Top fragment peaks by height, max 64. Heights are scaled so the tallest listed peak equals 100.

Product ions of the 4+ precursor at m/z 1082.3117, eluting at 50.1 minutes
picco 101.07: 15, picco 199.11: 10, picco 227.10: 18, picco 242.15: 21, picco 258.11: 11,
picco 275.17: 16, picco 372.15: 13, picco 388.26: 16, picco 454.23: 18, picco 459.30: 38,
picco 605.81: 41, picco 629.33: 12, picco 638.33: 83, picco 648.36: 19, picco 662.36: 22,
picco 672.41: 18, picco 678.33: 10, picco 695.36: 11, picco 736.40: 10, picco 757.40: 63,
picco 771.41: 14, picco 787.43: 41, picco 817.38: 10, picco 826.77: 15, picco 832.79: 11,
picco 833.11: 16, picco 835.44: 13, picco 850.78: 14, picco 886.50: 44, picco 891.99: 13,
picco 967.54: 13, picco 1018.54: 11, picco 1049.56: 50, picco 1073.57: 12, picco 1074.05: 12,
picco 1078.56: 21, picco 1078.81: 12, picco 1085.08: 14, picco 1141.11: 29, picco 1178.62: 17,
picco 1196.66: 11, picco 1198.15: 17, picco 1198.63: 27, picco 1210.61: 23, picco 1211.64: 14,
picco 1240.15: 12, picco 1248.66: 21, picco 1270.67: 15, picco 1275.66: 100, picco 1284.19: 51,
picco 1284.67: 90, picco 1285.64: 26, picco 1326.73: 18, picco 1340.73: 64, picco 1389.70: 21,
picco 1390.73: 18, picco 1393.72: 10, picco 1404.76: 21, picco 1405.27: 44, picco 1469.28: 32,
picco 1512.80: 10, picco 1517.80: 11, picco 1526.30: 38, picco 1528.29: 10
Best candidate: VRSAQSQPIQDIFAQINDRINTALQENPEYVDNVALQK
ID confidence: 99%
Modifications: none
Precursor error: +3.2 ppm
Share of listed intensity explained: 74%
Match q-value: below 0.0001
Source protein: Amidophosphoribosyltransferase (Celly_1248, F0RGP7)
Taxon: Cellulophaga lytica
Measured neutral mass: 4325.218 Da
Assigned peaks:
mz,ion
101.07,imm. Q
199.11,internal PE-CO
227.10,internal PE
242.15,internal IQ
258.11,internal QE
275.17,y2
372.15,internal QEN
388.26,y3
454.23,internal PIQD
459.30,y4
605.81,b11 2+
629.33,b6
638.33,y11 2+
662.36,b12 2+
672.41,y6
695.36,y12 2+
757.40,b7
771.41,b14 2+
787.43,y7
832.79,b22 3+
835.44,b15 2+
886.50,y8
891.99,b16 2+
967.54,b9
1049.56,y9
1078.56,b10-NH3
1141.11,b20 2+
1178.62,y10
1198.15,b21 2+
1210.61,b11
1240.15,b22-NH3 2+
1248.66,b22 2+
1275.66,y11
1284.19,b23 2+
1340.73,b24 2+
1389.70,y12
1404.76,b25 2+
1405.27,b25 2+ iso1
1469.28,b26 2+
1517.80,b27-NH3 2+
1526.30,b27 2+

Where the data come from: Species in the dataset: Cellulophaga lytica and Pseudosulfitobacter pseudonitzschiae. Conditions of this sample: material: cells from agar colonies; medium: RMAR agar (1.2% agar). Digestion protease: trypsin. Which instrument and fragmentation? Orbitrap Exploris 480 and HCD.